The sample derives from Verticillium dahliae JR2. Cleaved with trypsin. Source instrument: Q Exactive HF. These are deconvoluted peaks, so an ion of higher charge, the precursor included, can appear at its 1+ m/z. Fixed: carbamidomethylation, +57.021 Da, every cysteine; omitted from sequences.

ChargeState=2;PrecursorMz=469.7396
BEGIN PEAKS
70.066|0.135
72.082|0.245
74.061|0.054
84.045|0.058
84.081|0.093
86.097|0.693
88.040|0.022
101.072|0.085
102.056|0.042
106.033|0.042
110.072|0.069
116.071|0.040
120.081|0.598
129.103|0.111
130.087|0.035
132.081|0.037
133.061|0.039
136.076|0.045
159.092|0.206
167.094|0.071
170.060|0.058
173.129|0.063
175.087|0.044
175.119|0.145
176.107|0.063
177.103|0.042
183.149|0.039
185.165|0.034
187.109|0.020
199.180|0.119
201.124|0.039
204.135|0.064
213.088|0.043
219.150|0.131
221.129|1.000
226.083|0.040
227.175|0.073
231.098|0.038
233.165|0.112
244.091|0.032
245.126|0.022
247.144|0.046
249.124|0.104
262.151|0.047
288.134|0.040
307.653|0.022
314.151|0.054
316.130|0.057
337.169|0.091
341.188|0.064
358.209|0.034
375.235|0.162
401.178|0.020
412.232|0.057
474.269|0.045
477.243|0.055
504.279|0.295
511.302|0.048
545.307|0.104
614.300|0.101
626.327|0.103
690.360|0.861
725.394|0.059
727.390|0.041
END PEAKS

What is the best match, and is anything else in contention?
1) TFWELSR, 0.99

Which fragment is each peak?
a2	221.129
y5	690.360
imm L/I	86.097
imm F	120.081
y4	504.279
imm W	159.092
y3	375.235
y1	175.119
b2	249.124
y5-NH3^2	337.169
internal LS-CO	173.129
imm E-H2O	84.045
internal WE	316.130
a1	74.061
y2	262.151
imm E	102.056
internal WE-CO	288.134
internal LS	201.124
y3-NH3	358.209
y2-NH3	245.126

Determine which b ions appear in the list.
b2.

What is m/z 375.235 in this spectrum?
The ion y3 accounts for m/z 375.235: the last 3 residues (LSR), charge 1+.